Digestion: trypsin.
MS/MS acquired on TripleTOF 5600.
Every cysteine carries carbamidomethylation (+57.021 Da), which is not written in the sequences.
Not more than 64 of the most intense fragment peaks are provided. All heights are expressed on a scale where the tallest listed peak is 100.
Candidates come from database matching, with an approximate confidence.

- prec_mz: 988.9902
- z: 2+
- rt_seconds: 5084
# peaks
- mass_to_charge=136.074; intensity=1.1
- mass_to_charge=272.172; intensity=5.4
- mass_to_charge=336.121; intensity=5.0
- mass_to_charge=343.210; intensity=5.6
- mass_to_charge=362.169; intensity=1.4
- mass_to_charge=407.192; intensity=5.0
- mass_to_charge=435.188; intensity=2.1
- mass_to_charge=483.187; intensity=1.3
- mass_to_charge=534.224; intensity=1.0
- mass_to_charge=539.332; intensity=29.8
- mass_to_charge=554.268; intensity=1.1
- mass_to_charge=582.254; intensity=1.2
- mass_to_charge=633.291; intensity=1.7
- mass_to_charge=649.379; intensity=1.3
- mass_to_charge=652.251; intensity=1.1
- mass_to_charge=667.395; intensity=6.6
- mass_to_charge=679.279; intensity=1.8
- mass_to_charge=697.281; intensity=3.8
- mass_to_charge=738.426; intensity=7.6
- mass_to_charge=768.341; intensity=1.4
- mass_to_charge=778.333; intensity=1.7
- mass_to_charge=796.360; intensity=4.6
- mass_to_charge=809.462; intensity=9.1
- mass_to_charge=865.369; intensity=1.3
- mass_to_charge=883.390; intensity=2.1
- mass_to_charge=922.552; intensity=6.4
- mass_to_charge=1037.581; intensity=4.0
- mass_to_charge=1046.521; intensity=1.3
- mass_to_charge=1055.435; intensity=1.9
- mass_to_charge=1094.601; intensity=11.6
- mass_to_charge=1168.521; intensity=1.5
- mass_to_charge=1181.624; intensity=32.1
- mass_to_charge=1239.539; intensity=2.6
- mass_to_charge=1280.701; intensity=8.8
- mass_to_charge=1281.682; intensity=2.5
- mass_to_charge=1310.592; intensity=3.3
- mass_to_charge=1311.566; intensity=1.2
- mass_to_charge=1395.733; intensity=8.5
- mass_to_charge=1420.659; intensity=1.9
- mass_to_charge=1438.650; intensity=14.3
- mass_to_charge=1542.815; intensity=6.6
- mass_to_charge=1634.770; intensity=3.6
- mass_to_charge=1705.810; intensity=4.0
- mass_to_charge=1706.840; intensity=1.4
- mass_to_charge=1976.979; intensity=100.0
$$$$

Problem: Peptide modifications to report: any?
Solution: None.

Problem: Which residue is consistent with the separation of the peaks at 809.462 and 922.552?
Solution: They sit 113.090 apart, and that matches leucine or isoleucine (L/I) (residue mass 113.084).

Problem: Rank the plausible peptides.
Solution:
1) YGDVFDVSGDLAAQPVAPR | firm, 99%

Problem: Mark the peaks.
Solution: [(136.074, "Y immonium"), (272.172, "y2"), (336.121, "b3"), (343.210, "y3"), (362.169, "int DVF"), (407.192, "a4"), (435.188, "b4"), (539.332, "y5"), (582.254, "b5"), (667.395, "y6"), (679.279, "b6-H2O"), (697.281, "b6"), (738.426, "y7"), (778.333, "b7-H2O"), (796.360, "b7"), (809.462, "y8"), (865.369, "b8-H2O"), (883.390, "b8"), (922.552, "y9"), (1037.581, "y10"), (1055.435, "b10"), (1094.601, "y11"), (1168.521, "b11"), (1181.624, "y12"), (1239.539, "b12"), (1280.701, "y13"), (1310.592, "b13"), (1395.733, "y14"), (1420.659, "b14-H2O"), (1438.650, "b14"), (1542.815, "y15"), (1634.770, "b16"), (1705.810, "b17"), (1976.979, "precursor")]

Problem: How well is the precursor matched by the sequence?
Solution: The calculated m/z equals 988.9893; accordingly, the error equals +1.0 ppm.

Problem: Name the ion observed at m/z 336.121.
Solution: The m/z 336.121 peak is b3, meaning the first 3 residues (YGD), charge 1+.

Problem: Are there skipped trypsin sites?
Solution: None were missed.